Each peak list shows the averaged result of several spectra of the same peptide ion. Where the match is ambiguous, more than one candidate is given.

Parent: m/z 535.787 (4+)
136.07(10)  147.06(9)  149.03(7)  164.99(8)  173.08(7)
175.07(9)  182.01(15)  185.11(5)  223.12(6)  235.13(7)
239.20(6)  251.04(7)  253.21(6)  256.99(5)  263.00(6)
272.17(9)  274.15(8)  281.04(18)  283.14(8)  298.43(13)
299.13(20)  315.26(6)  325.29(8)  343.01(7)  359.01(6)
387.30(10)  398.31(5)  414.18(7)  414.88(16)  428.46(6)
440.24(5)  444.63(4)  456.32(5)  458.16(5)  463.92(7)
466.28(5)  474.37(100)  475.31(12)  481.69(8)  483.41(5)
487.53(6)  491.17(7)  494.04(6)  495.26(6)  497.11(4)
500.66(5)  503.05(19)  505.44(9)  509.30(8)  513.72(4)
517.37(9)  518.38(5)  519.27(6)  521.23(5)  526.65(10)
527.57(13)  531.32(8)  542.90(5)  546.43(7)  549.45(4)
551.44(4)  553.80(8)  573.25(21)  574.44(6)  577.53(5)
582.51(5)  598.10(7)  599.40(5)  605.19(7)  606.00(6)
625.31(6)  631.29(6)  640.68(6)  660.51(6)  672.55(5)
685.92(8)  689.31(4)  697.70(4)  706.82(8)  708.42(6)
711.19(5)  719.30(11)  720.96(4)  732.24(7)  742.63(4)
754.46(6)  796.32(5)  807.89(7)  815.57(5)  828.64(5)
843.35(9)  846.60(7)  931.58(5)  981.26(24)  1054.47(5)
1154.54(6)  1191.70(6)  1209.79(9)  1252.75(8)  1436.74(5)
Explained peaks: 175.07 is y1 +R | 274.15 is y2 +V | 387.30 is y3 +L | 474.37 is y4 +S | 573.25 is y5 +V | 931.58 is y8 +INM | 599.40 is y10 2+ +HE | 843.35 is y15 2+ | 272.17 is b3 +LGT | 527.57 is b6 +ALA | 828.64 is b9 +MAV | 414.88 is b9 2+ | 1209.79 is b12 +DHE | 1436.74 is b14 +IN | 719.30 is b14 2+ | 325.29 is b4-H2O | 509.30 is b6-H2O | 475.31 is y4 M+1 | 574.44 is y5 M+1
Leading candidate: LGTALAMAVDHEINMVSLVR [near certain, 99%]
Molecular formula: C92H158N26O28S2
Calculated monoisotopic mass: 2139.1180 Da
Protein: NADH-quinone oxidoreductase subunit F (nuoF, P31979)
Protein positions: 321-340
Taxon: Escherichia coli

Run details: The sample was sourced from Escherichia coli. These are HCD spectra. Expect fragment mass errors of up to 0.5 m/z.